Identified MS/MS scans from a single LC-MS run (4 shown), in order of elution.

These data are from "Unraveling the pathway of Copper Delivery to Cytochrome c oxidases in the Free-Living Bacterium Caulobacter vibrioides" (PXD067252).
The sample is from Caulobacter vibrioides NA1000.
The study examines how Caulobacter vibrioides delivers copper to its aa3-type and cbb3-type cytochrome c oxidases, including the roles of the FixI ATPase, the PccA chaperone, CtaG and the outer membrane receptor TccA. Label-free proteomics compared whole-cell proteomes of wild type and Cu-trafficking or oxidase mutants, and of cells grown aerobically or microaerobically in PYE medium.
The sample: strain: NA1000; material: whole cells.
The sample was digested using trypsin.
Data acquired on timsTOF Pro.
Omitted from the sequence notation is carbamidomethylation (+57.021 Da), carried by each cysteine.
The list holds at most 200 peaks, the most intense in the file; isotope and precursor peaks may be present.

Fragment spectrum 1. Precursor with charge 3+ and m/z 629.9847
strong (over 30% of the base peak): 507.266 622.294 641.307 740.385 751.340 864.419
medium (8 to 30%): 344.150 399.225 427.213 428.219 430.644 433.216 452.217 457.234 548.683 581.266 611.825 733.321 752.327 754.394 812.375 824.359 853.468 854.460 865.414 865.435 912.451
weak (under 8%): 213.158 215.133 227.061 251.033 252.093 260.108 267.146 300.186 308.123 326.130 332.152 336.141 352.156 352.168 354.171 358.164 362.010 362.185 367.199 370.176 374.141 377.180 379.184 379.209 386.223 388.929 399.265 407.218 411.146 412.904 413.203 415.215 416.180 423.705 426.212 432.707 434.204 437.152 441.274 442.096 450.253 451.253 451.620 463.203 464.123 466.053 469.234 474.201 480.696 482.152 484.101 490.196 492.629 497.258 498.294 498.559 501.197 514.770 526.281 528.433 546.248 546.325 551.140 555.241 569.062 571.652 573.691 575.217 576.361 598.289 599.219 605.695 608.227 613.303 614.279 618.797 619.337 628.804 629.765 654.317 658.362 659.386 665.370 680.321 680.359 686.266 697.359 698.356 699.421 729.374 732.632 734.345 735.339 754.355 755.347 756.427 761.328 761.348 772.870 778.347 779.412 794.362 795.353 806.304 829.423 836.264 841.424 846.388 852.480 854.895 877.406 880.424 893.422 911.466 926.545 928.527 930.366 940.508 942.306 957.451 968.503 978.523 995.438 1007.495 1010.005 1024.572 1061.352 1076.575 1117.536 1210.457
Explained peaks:
mz,ion
379.209,y3
450.253,y4
507.266,y5
622.294,y6
751.340,y7
864.419,y8
432.707,y8++
1076.575,y10
370.176,b4
469.234,b5
598.289,b6
697.359,b7
812.375,b8
911.466,b9
362.185,y3-NH3
433.216,y4-NH3
733.321,y7-H2O
423.705,y8-H2O++
352.156,b4-H2O
452.217,b5-NH3
581.266,b6-NH3
680.321,b7-NH3
794.362,b8-H2O
795.353,b8-NH3
893.422,b9-H2O
1007.495,b10-NH3
213.158,int. VI
358.164,int. LED
441.274,int. DVIL
Ranked matches:
#1 GNPTVEVDVILEDGAFGR - 99%
Chemical formula: C82H130N22O29
Monoisotopic mass: 1886.9374 Da
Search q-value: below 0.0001
Neutral mass: 1886.932 Da
Order not shown by the fragments: G1-T4, F16-R18

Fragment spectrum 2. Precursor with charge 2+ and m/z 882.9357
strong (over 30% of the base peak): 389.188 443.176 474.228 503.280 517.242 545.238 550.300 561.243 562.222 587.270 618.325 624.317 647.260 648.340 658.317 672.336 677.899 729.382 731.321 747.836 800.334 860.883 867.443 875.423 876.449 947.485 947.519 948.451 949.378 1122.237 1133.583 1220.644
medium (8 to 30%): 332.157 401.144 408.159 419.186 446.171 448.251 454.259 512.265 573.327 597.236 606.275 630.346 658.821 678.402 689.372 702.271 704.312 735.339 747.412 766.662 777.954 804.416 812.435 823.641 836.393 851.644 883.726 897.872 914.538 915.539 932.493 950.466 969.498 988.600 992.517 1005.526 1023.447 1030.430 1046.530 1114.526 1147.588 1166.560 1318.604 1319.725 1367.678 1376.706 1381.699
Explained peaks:
mz,ion
747.412,y7
947.519,y9
1133.583,y10
1220.644,y11
1319.725,y12
446.171,b4
545.238,b5
729.382,y7-H2O
800.334,b7-H2O
517.242,a5
Ranked matches:
#1 ACVDVSWVTPDFLAGK - 90%
Chemical formula: C80H121N19O24S
Monoisotopic mass: 1763.8553 Da
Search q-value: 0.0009
Neutral mass: 1763.857 Da
Order not shown by the fragments: A1-D4, V8-T9, P10-K16

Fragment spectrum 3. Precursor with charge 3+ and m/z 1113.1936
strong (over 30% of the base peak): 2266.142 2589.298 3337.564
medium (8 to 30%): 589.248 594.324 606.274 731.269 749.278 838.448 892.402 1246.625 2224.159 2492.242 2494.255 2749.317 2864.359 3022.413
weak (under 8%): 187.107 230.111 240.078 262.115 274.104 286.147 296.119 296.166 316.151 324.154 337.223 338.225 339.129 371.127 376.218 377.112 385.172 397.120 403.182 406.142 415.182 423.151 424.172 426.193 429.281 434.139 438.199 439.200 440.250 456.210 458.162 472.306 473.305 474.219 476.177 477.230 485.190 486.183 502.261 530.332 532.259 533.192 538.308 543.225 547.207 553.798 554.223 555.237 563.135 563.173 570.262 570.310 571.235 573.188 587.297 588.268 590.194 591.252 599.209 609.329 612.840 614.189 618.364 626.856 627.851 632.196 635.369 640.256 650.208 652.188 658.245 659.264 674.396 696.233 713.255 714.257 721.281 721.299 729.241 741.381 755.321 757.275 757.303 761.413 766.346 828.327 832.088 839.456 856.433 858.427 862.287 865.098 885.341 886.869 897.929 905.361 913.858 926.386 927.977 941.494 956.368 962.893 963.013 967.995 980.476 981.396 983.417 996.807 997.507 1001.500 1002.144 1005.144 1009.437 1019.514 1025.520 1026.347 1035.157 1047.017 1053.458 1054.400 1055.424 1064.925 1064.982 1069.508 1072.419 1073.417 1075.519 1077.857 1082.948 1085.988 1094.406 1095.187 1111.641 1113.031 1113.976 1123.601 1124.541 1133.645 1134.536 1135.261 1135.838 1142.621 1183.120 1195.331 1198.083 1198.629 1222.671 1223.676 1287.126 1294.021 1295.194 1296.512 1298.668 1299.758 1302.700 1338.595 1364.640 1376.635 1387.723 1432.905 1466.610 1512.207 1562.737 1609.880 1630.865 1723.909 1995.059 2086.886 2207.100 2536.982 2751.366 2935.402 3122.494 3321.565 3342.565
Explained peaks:
mz,ion
429.281,y4
530.332,y5
761.413,y8
1025.520,y10
1723.909,y16
1019.514,y19++
2266.142,y21
1198.083,y22++
2492.242,y23
1246.625,y23++
2589.298,y24
2749.317,y25
2864.359,y26
2935.402,y27
3022.413,y28
316.151,b3
403.182,b4
474.219,b5
589.248,b6
749.278,b7
1072.419,b10
2086.886,b19
385.172,b4-H2O
456.210,b5-H2O
571.235,b6-H2O
731.269,b7-H2O
828.327,b8-H2O
1054.400,b10-H2O
721.281,a7
3337.564,parent
187.107,int. VS
274.104,int. SAD
324.154,int. PPE
543.225,int. PMNAE
Ranked matches:
#1 DTVSADCPPEPMNAEDPLFILYTSGSTGKPK - 90%
Chemical formula: C145H225N35O51S2
Monoisotopic mass: 3336.5530 Da
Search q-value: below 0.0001
Neutral mass: 3336.559 Da
Order not shown by the fragments: D1-V3, P11-M12, N13-E15, D16-F19, Y22-T23, S24-S26, G28-K31

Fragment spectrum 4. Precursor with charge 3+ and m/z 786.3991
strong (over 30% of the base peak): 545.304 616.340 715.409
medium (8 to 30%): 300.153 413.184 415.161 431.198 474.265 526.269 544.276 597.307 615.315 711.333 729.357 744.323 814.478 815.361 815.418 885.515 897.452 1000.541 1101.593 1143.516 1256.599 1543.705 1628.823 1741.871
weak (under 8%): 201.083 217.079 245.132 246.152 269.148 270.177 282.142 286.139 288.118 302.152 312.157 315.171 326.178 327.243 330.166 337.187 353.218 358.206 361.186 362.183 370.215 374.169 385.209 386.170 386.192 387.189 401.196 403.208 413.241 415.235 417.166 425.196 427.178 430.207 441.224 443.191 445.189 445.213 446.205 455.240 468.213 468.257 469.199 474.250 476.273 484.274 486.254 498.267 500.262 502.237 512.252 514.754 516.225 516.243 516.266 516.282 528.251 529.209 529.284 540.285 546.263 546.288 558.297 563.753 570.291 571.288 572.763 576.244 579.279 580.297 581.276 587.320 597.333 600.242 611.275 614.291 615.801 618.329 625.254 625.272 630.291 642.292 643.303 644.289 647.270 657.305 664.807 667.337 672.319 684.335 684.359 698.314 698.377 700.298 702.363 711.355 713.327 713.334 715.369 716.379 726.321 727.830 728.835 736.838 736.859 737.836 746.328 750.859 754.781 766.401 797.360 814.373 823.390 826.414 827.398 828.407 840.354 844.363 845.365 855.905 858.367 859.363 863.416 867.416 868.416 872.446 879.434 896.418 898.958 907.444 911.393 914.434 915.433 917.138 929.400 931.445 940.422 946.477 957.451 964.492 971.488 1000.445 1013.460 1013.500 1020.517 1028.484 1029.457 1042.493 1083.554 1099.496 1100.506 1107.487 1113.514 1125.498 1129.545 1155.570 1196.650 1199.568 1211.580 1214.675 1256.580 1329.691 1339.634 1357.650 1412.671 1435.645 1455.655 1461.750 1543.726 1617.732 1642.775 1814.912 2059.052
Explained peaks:
mz,ion
246.152,y2
361.186,y3
474.265,y4
545.304,y5
616.340,y6
715.409,y7
358.206,y7++
814.478,y8
885.515,y9
1000.541,y10
1101.593,y11
1214.675,y12
1329.691,y13
766.401,y15++
1628.823,y16
907.444,y18++
201.083,b2
300.153,b3
431.198,b4
544.276,b5
615.315,b6
729.357,b7
826.414,b8
897.452,b9
1028.484,b10
1143.516,b11
1256.599,b12
1357.650,b13
1543.705,b15
1642.775,b16
1741.871,b17
698.377,y7-NH3
1196.650,y12-H2O
863.416,y17-NH3++
898.958,y18-NH3++
1020.517,y20-H2O++
282.142,b3-H2O
413.184,b4-H2O
526.269,b5-H2O
597.307,b6-H2O
711.355,b7-H2O
879.434,b9-H2O
1125.498,b11-H2O
1339.634,b13-H2O
1455.655,b14-NH3
516.282,a5
587.320,a6
245.132,int. ML
286.139,int. DAV
288.118,int. TDA
302.152,int. AVM
312.157,int. DIT-H2O
330.166,int. DIT
385.209,int. DAVV
387.189,int. TDAV
415.161,int. PAMD
415.235,int. AVML
445.189,int. DITD
528.251,int. PAMDI
Ranked matches:
#1 EAVMLANPAMDITDAVVAALDAR - 99%
Chemical formula: C100H169N27O34S2
Monoisotopic mass: 2356.1767 Da
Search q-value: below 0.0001
Neutral mass: 2356.175 Da
Order not shown by the fragments: E1-A2, A22-R23